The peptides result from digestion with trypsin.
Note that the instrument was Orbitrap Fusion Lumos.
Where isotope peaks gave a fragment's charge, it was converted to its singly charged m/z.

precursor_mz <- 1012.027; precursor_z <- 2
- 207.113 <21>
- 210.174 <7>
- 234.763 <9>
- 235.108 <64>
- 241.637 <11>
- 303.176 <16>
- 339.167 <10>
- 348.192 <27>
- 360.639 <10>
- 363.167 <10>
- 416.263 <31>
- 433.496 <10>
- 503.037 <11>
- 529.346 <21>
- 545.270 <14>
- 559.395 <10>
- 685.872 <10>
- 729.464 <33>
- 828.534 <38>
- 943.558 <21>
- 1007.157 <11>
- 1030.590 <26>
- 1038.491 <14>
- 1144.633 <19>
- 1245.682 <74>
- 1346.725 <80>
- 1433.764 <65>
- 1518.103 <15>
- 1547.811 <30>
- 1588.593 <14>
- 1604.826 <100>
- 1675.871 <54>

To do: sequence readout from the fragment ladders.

Precursor m/z 1012.027 at 2+ works out to 2022.039 Da neutral mass.

y ladder (C-terminus first), start = water + proton (19.018):
y2 303.176: +284.158 = a gap, perhaps Q + R
y3 416.263: +113.087 = L/I
y4 529.346: +113.083 = L/I
y6 729.464: +200.118 = a gap, perhaps L/I + S, or T + V
y7 828.534: +99.070 = V
y8 943.558: +115.024 = D
y9 1030.590: +87.032 = S
y10 1144.633: +114.043 = N
y11 1245.682: +101.049 = T
y12 1346.725: +101.043 = T
y13 1433.764: +87.039 = S
y14 1547.811: +114.047 = N
y15 1604.826: +57.015 = G
y16 1675.871: +71.045 = A
Whole peptide (MH+) minus the last y ion: 347.18 = a gap (residues unknown)

Take a proton (1.007) as the start and read the b series from the N-terminus:
b2 235.108: +234.101 = a gap, perhaps A + Y, or F + S, or H + P
b3 348.192: +113.084 = L/I

Sequence with mass gaps: [gap 234.101]LAGNSTTNSDV[gap 200.118]LL[gap 284.158]. L is written for L/I.

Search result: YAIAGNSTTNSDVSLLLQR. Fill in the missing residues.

234.101 = YA (calculated 234.100)
200.118 = SL (calculated 200.116)
284.158 = QR (calculated 284.160)
The peptide's calculated mass is 2022.038 Da.

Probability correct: 99%
Assigned peaks: a(2) at 207.11, b(2) at 235.11, y(2) at 303.18, b(3) at 348.19, y(3) at 416.26, y(4) at 529.35, y(6) at 729.46, y(7) at 828.53, y(8) at 943.56, y(9) at 1030.59, y(10) at 1144.63, y(11) at 1245.68, y(12) at 1346.73, y(13) at 1433.76, y(14) at 1547.81, y(15) at 1604.83, y(16) at 1675.87